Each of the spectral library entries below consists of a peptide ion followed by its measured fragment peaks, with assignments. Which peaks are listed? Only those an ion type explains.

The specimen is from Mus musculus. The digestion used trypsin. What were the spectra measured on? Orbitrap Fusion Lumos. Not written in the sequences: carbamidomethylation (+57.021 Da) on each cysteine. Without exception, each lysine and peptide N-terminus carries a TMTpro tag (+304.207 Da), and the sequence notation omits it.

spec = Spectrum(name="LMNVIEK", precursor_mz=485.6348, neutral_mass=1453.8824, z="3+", peaks={305.2142: (290, "cleaved tag"), 390.3034: (93, "a1"), 418.2982: (497, "b1"), 451.3197: (606, "y1"), 521.3475: (42, "a2"), 549.3387: (343, "b2"), 562.3519: (119, "y2-18"), 580.3621: (519, "y2"), 635.3857: (111, "a3"), 663.3813: (999, "b3"), 693.4457: (122, "y3"), 734.4546: (115, "a4"), 762.4493: (276, "b4")})
Chance of being right: 98%

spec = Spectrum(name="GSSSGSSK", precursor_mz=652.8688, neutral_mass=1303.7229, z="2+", peaks={305.2140: (213, "cleaved tag"), 362.2353: (138, "b1"), 421.2730: (106, "a2"), 449.2679: (93, "b2"), 451.3194: (210, "y1"), 508.3056: (65, "a3"), 536.2988: (114, "b3"), 538.3517: (187, "y2"), 595.3349: (56, "a4"), 623.3310: (136, "b4"), 625.3835: (131, "y3"), 643.8633: (51, "prec-18(2+)"), 662.3430: (39, "b5-18"), 680.3511: (99, "b5"), 682.4048: (123, "y4"), 739.3884: (62, "a6"), 749.3746: (46, "b6-18"), 767.3848: (153, "b6"), 769.4376: (81, "y5"), 826.4232: (36, "a7"), 836.4091: (30, "b7-18"), 854.4153: (97, "b7"), 856.4689: (101, "y6"), 943.4999: (104, "y7"), 1304.7295: (999, "prec")})
Chance of being right: 99%

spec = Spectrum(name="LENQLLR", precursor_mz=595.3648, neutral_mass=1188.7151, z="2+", peaks={158.0922: (82, "y1-17"), 175.1187: (441, "y1"), 271.1747: (74, "y2-17"), 288.2027: (43, "y2"), 305.2141: (249, "cleaved tag"), 390.3031: (57, "a1"), 401.2865: (40, "y3"), 418.2982: (229, "b1"), 529.3444: (41, "y4"), 547.3399: (165, "b2"), 626.3605: (47, "y5-17"), 643.3878: (212, "y5"), 661.3834: (108, "b3"), 761.4460: (49, "a4"), 772.4283: (71, "y6"), 789.4412: (244, "b4"), 902.5253: (78, "b5"), 1189.7263: (999, "prec")})
Chance of being right: 99%

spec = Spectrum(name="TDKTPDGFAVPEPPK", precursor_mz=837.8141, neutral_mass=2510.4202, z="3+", peaks={120.0803: (44, "immonium F"), 199.1070: (59, "internal TP"), 227.1019: (78, "internal PE"), 274.6893: (126, "y2(2+)"), 305.2138: (168, "cleaved tag"), 324.1548: (23, "internal PEP"), 406.2621: (33, "b1"), 451.3194: (484, "y1"), 521.2883: (102, "b2"), 527.8231: (72, "b4(2+)"), 548.3721: (447, "y2"), 627.4141: (45, "y3-18"), 645.4249: (999, "y3"), 726.9005: (21, "b8-18(2+)"), 756.4573: (41, "y4-18"), 774.4652: (20, "y4"), 871.5204: (167, "y5"), 953.5888: (31, "b3"), 987.5547: (28, "y13-17(2+)"), 1054.6353: (38, "b4"), 1266.7177: (263, "b6"), 1323.7388: (135, "b7"), 1442.8126: (227, "a8"), 1470.8085: (271, "b8"), 1513.8473: (47, "a9"), 1541.8450: (206, "b9"), 1640.9130: (69, "b10")})
Chance of being right: 99%